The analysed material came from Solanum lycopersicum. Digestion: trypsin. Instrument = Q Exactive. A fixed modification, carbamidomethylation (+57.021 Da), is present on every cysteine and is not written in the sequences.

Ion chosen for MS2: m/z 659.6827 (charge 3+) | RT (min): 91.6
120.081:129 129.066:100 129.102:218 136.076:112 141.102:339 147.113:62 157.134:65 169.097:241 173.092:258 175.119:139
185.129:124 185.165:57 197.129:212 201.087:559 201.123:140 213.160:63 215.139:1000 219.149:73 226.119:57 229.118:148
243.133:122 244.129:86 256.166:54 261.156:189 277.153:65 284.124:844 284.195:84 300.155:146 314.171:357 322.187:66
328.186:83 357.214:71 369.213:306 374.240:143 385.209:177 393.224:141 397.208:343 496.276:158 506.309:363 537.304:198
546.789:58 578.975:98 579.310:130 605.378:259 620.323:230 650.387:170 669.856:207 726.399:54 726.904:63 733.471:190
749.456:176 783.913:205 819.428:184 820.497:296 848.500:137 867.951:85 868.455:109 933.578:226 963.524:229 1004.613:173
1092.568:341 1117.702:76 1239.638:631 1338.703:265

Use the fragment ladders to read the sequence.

The precursor is at m/z 659.6827, its charge is 3+, and its neutral mass is 1976.026 Da.

Beginning at water plus a proton (19.018), read the y ions from the C-terminus:
y1 175.119: +156.101 = R
y2 322.187: +147.068 = F
y3 393.224: +71.037 = A
y4 506.309: +113.085 = L/I
y5 605.378: +99.069 = V
y6 733.471: +128.093 = K
y7 848.500: +115.029 = D
y8 963.524: +115.024 = D
y9 1092.568: +129.044 = E
y10 1239.638: +147.070 = F
y11 1338.703: +99.065 = V
MH+ - last y ion: 638.33 = an unresolved gap

From these steps alone: [638.33 Da]VFEDDKVLAFR. L is written for L/I.

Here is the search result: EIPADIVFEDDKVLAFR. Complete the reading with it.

Gap 638.33 -> EIPADI (638.328)
Whole peptide: calculated 1976.025 Da, measured 1976.026.

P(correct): 99%
Annotated peaks:
- Imm-F, 120.081
- y1, 175.119
- a2, 215.139
- b2, 243.133
- internal PAD, 284.124
- internal VLA, 284.195
- internal ADI, 300.155
- y2, 322.187
- internal DIV, 328.186
- y3, 393.224
- internal IPAD, 397.208
- internal PADIV, 496.276
- y4, 506.309
- y9++, 546.789
- y15+++, 578.975
- y15+++ iso1, 579.310
- y5, 605.378
- y10++, 620.323
- y11++, 669.856
- y12++, 726.399
- y12++ iso1, 726.904
- y6, 733.471
- y13++, 783.913
- y14++, 819.428
- y7, 848.500
- y15++, 867.951
- y15++ iso1, 868.455
- y8, 963.524
- y9, 1092.568
- y10, 1239.638
- y11, 1338.703
Probable co-eluting peptide: AELALAVLYLNK [z=2] - y1 147.113, b2 201.087, y2 261.156, b3 314.171, y3 374.240, b4 385.209, y4 537.304, y5 650.387, y6 749.456, y7 820.497, y8 933.578, y9 1004.613, y10 1117.702